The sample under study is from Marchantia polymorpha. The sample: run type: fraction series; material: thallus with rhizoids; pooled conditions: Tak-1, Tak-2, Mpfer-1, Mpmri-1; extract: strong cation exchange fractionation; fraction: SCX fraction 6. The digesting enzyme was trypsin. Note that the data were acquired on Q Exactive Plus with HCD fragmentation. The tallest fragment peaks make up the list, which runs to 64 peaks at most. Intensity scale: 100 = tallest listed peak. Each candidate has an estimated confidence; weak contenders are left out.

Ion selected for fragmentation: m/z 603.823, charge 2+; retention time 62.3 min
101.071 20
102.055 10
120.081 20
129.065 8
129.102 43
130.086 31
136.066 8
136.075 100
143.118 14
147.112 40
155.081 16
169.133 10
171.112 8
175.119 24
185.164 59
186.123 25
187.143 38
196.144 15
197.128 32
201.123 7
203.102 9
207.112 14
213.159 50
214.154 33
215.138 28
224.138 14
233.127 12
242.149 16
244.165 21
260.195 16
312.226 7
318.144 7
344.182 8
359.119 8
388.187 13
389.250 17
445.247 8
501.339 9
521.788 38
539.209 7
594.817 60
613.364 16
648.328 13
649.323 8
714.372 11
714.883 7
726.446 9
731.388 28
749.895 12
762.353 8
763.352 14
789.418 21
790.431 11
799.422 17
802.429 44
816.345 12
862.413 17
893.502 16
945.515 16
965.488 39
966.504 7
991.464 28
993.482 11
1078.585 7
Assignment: QLYADDQILK (secure, 99%)
PTMs: none
Monoisotopic mass: 1205.6292 Da
Backbone bonds with an ion: 7 of 9
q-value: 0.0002
Protein's organism: Marchantia polymorpha
Residues the ladder does not order: Q7-I8
Interpreted peaks:
mz,ion
101.071,a1
129.102,y1-H2O
130.086,y1-NH3
136.075,Y immonium
147.112,y1
214.154,a2
224.138,b2-H2O
242.149,b2
260.195,y2
359.119,internal DDQ
388.187,b3-NH3
501.339,y4
594.817,precursor-H2O++
714.372,y6-NH3
731.388,y6
802.429,y7
816.345,b7-H2O
965.488,y8
1078.585,y9